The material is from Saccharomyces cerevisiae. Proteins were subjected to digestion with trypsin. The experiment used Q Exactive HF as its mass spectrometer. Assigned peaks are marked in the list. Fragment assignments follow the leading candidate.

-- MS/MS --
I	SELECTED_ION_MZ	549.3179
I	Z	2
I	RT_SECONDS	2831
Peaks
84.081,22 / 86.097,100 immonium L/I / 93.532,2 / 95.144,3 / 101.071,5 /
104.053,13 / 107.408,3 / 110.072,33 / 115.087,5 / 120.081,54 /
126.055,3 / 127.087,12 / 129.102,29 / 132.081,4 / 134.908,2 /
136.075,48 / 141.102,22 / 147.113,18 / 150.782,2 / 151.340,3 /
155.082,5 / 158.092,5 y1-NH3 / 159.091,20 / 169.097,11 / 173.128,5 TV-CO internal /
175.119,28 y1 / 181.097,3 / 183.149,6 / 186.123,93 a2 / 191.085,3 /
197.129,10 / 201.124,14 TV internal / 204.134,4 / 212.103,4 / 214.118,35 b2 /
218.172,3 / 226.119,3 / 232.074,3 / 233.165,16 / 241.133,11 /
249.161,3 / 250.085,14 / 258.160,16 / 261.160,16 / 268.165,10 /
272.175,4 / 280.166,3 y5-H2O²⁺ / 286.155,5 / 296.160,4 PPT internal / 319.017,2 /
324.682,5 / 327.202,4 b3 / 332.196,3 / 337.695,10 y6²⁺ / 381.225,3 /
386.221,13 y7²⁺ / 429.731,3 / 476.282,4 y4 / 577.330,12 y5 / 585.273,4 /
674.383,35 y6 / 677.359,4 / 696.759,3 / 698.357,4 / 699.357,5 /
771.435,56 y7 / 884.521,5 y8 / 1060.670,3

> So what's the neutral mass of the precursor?
The value is 1096.621 Da, the product of (m/z − 1.00728) and 2.

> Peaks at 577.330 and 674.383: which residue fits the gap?
A residue mass of 97.053, that of proline (P), matches the observed gap of 97.053.

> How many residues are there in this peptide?
10 amino acid residues.

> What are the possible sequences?
NVLPPTVTTR
Chance of being right: 99%
Other candidates: none

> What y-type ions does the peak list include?
y1, y4, y5, y6, y7 and y8.

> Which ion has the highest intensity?
At m/z 86.097: immonium L/I, corresponding to the immonium ion of leucine or isoleucine.

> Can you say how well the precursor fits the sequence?
Expected m/z 549.3193; deviation -2.6 ppm.